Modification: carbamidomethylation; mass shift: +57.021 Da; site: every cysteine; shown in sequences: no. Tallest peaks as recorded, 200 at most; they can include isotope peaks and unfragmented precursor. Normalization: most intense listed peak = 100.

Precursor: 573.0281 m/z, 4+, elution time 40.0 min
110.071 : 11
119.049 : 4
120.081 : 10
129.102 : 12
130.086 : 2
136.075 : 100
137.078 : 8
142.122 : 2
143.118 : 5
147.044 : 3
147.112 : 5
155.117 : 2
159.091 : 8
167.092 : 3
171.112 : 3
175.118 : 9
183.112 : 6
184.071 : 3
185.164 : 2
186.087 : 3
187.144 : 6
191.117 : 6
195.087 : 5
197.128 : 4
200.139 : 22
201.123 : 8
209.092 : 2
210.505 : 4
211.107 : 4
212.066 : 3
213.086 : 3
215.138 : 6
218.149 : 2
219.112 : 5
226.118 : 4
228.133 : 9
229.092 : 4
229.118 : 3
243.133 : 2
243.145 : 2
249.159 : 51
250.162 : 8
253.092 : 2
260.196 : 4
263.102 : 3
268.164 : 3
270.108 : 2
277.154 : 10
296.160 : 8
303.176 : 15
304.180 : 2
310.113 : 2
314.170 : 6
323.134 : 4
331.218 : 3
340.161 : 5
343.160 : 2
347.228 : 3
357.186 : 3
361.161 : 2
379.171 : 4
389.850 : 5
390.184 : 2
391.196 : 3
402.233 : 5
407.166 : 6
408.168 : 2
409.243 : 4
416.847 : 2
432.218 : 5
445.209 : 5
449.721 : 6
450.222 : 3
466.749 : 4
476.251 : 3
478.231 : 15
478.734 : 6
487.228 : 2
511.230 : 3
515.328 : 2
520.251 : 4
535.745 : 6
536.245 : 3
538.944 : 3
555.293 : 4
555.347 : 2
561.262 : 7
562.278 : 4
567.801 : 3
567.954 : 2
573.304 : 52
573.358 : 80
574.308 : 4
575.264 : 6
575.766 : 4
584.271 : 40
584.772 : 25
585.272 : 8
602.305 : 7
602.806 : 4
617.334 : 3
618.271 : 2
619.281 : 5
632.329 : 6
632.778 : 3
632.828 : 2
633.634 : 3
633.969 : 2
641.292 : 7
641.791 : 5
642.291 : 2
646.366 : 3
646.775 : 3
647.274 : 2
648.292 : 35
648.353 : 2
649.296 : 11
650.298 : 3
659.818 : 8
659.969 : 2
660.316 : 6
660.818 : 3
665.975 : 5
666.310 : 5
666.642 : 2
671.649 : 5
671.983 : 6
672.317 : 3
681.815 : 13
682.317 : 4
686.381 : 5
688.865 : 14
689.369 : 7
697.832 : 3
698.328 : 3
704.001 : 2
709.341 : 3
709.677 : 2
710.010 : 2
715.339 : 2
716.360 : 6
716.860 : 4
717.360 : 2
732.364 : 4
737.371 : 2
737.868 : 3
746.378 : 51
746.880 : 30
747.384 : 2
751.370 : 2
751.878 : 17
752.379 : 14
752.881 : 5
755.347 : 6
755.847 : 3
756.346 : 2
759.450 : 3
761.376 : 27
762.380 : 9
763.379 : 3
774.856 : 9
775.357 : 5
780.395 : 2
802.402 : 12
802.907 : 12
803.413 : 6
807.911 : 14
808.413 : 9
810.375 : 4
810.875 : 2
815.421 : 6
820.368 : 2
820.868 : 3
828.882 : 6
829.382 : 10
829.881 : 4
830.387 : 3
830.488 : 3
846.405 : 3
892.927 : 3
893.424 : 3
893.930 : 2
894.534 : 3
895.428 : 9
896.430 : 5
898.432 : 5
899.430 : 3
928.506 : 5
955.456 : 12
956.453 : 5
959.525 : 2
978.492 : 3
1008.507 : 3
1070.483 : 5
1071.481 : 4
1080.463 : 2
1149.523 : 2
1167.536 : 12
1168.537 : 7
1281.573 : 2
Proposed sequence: YLNNKFDLNPDGHLSEEQR 0.99
Monoisotopic mass: 2288.0822 Da
Share of listed intensity explained: 51%
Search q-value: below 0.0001
From protein: Failed axon connections homolog (LOC116292858, A0A6P8HM51)
Protein positions: 132-150
Annotation: 175.118: y1 +R, 303.176: y2 +Q, 432.218: y3 +E, 561.262: y4 +E, 648.292: y5 +S, 761.376: y6 +L, 898.432: y7 +H, 449.721: y7++, 955.456: y8 +G, 478.231: y8++, 1070.483: y9 +D, 535.745: y9++, 1167.536: y10 +P, 584.271: y10++, 389.850: y10+++, 1281.573: y11 +N, 641.292: y11++, 697.832: y12++ +L, 755.347: y13++ +D, 828.882: y14++ +F, 892.927: y15++ +K, 633.634: y16+++ +N, 671.649: y17+++ +N, 709.341: y18+++ +L, 277.154: b2 +YL, 391.196: b3 +N, 780.395: b6 +NKF, 895.428: b7 +D, 1008.507: b8 +L, 1149.523: y10-H2O, 575.264: y10-H2O++, 632.778: y11-NH3++, 820.368: y14-NH3++, 487.228: b4-H2O, 249.159: a2, 167.092: internal-GH-CO, 183.112: internal-LS-H2O, 195.087: internal-GH, 200.139: internal-LN-CO, 201.123: internal-LS, 213.086: internal-PD, 228.133: internal-LN, 229.092: internal-NN, 229.118: internal-DL, 243.145: internal-NK, 263.102: internal-FD, 270.108: internal-PDG, 310.113: internal-DGH, 343.160: internal-DLN, 357.186: internal-NNK, 407.166: internal-PDGH, 520.251: internal-PDGHL, 110.071: imm(H), 120.081: imm(F), 136.075: imm(Y), 137.078: imm(Y) M+1, 250.162: a2 M+1, 304.180: y2 M+1, 390.184: y10+++ M+1, 408.168: internal-PDGH M+1, 450.222: y7++ M+1, 478.734: y8++ M+1, 536.245: y9++ M+1, 575.766: y10-H2O++ M+1, 584.772: y10++ M+1, 585.272: y10++ M+2, 633.969: y16+++ M+1, 641.791: y11++ M+1, 642.291: y11++ M+2, 649.296: y5 M+1, 650.298: y5 M+2, 671.983: y17+++ M+1, 672.317: y17+++ M+2, 698.328: y12++ M+1, 709.677: y18+++ M+1, 710.010: y18+++ M+2, 755.847: y13++ M+1, 756.346: y13++ M+2, 762.380: y6 M+1, 763.379: y6 M+2, 820.868: y14-NH3++ M+1, 829.382: y14++ M+1, 829.881: y14++ M+2, 830.387: y14++ M+3, 893.424: y15++ M+1, 893.930: y15++ M+2, 896.430: b7 M+1, 899.430: y7 M+1, 956.453: y8 M+1, 1071.481: y9 M+1, 1168.537: y10 M+1

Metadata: Sample organism: Actinia fragacea. SDT lysis with sonication (tissues homogenised), FASP with trypsin digestion, C18 desalting; nano-LC-MS/MS on PepMap C18 column, Q Exactive HF, positive mode, data-dependent top-15 acquisition. Proteolytic enzyme: trypsin. Data acquired on Q Exactive HF.